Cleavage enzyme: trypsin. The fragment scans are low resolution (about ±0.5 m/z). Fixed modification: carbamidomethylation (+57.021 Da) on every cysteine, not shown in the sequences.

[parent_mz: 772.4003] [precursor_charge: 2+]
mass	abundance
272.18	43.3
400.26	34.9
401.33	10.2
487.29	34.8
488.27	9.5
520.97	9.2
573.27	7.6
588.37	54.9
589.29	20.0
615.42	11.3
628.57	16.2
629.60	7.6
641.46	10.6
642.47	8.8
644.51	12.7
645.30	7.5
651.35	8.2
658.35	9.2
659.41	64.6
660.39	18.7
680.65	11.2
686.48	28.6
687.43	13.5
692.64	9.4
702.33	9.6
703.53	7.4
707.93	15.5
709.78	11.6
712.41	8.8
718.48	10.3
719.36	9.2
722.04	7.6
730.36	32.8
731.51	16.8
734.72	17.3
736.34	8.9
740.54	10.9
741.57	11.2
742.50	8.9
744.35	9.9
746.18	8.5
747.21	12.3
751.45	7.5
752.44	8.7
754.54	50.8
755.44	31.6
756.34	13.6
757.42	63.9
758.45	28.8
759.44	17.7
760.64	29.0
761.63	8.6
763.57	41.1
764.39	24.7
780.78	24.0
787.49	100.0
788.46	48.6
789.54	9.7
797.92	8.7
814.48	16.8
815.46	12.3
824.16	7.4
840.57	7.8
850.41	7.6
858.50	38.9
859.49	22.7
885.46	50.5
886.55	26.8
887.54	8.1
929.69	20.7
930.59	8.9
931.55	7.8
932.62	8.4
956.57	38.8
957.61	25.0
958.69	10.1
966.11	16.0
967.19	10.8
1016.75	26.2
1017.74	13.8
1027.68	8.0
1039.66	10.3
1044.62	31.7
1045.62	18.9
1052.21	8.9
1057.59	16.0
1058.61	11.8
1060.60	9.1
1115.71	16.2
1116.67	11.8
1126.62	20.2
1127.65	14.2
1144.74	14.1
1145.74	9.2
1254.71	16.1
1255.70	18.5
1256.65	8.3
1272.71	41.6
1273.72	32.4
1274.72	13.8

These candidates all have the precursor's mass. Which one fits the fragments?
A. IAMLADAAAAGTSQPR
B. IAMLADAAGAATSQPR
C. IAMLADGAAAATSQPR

Choose B, IAMLADAAGAATSQPR. How many b and y ions match? 18 for A, 21 for B and 18 for C.

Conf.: confident
Labelled peaks:
y2	272.18
y3	400.26
y4	487.29
y5	588.37
y6	659.41
y7	730.36
y8	787.49
y9	858.50
y11	1044.62
y12	1115.71
b6	615.42
b7	686.48
b8	757.42
b9	814.48
b10	885.46
b11	956.57
b12	1057.59
b14	1272.71
y7-H2O	712.41
y9-H2O	840.57
b12-H2O	1039.66
b13-H2O	1126.62
b14-H2O	1254.71
b14-NH3	1255.70
a7	658.35
p-H2O(2+)	763.57
y4 M+1	488.27
y5 M+1	589.29
y6 M+1	660.39
b7 M+1	687.43
y7 M+1	731.51
b8 M+1	758.45
y8 M+1	788.46
y9 M+1	859.49
b10 M+1	886.55
b11 M+1	957.61
y11 M+1	1045.62
b12 M+1	1058.61
y12 M+1	1116.67
b13-H2O M+1	1127.65
b14-NH3 M+1	1256.65
b14 M+1	1273.72